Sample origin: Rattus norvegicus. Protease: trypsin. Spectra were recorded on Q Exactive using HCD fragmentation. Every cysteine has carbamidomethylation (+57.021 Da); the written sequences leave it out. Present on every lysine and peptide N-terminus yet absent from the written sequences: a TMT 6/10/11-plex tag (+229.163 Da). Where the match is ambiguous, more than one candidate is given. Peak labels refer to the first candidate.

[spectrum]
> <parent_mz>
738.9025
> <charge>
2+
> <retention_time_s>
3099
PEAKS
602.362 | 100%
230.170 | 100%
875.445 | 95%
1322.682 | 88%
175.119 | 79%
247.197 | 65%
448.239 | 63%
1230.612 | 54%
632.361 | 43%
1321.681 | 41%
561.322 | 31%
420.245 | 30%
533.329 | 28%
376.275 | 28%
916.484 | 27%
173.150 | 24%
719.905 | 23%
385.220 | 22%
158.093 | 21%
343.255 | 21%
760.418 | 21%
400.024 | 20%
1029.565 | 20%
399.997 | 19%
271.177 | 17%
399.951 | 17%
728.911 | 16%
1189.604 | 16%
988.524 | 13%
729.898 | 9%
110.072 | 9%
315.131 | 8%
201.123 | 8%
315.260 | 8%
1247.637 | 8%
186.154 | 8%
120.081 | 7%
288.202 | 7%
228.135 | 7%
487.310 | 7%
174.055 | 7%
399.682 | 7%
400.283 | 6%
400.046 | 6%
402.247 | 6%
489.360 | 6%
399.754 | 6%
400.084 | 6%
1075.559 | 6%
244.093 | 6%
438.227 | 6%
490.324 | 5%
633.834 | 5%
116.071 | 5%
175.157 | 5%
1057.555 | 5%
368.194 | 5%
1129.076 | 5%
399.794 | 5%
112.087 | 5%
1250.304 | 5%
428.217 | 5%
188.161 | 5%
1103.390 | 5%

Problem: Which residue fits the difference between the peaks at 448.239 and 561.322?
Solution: Delta = 113.083; match: leucine or isoleucine (L/I) (residue mass 113.084).

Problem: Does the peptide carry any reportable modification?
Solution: Yes, the peptide carries dioxidation on W1.

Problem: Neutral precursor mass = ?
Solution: Mass (neutral) 1475.790 Da, computed as (m/z − 1.00728) × 2.

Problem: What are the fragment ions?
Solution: 175.119: y1, 288.202: y2, 402.247: y3, 602.362: y5, 916.484: y8, 1029.565: y9, 448.239: b1, 561.322: b2, 632.361: b3, 760.418: b4, 875.445: b5, 988.524: b6, 1075.559: b7, 1189.604: b8, 158.093: y1-NH3, 271.177: y2-NH3, 385.220: y3-NH3, 1057.555: b7-H2O, 420.245: a1, 533.329: a2, 729.898: parent-H2O 2+, 201.123: int LS, 228.135: int NL, 244.093: int QD, 315.131: int AQD, 428.217: int IAQD, 112.087: immonium R-NH3, 230.170: tag ion

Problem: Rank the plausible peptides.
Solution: W[Dioxidation]IAQDLSNLR (prob. 90%)

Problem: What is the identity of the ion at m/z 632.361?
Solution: The ion b3 gives the peak at m/z 632.361; it corresponds to the first 3 residues (WIA), charge 1+.

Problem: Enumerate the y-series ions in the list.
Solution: y1, y2, y3, y5, y8 and y9.

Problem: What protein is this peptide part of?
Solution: Prostamide/prostaglandin F synthase (Prxl2b, D3ZVR7), residues 49 to 58.